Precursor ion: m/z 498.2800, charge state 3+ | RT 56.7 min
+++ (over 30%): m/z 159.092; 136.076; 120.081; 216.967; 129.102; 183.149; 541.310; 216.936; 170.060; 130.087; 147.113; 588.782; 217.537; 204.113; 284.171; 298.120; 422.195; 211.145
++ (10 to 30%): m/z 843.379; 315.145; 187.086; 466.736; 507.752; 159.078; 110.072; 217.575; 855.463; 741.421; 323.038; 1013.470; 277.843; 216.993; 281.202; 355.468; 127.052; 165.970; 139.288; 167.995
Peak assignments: 147.113 y1 +K; 284.171 y2 +H; 541.310 y5 +TGV; 741.421 y7 +TV; 855.463 y8 +N; 315.145 b2 +WQ; 129.102 y1-H2O; 130.087 y1-NH3; 298.120 b2-NH3; 110.072 immonium H; 159.092 immonium W
Call: WQPLLNTVTGVHK (prob. 99%)
Elemental formula: C69H109N19O18 | Calculated monoisotopic mass: 1491.8198 Da | Share of listed intensity explained: 34% | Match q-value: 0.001

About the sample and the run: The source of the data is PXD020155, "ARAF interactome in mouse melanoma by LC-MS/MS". The material is from Mus musculus. Proteolysis: trypsin. Acquired on Q Exactive HF-X with HCD.